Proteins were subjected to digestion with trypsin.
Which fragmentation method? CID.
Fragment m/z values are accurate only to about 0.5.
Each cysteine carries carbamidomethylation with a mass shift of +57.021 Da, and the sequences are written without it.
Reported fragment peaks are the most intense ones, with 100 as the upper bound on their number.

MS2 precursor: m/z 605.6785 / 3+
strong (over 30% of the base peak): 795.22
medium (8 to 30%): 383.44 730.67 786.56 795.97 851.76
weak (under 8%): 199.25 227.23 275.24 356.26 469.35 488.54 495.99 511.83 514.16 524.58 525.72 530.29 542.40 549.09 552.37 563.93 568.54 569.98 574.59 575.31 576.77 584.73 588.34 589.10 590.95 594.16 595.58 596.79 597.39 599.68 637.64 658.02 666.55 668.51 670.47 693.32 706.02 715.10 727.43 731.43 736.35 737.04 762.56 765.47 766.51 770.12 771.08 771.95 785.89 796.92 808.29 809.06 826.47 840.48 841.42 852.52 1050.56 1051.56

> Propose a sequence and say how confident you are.
LLEWFHPLYLLDKK
Confidence: high

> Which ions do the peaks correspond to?
y12++ at 795.22 | y11++ at 730.67 | y13++ at 851.76 | b12++ at 771.08 | y10++ at 637.64 | a2+ at 199.25 | b2+ at 227.23 | y9++ at 563.93 | y2+ at 275.24

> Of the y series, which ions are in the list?
y2, y9, y10, y11, y12 and y13.

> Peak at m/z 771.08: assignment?
The peak at m/z 771.08 is b12++: the first 12 residues (LLEWFHPLYLLD), charge 2+.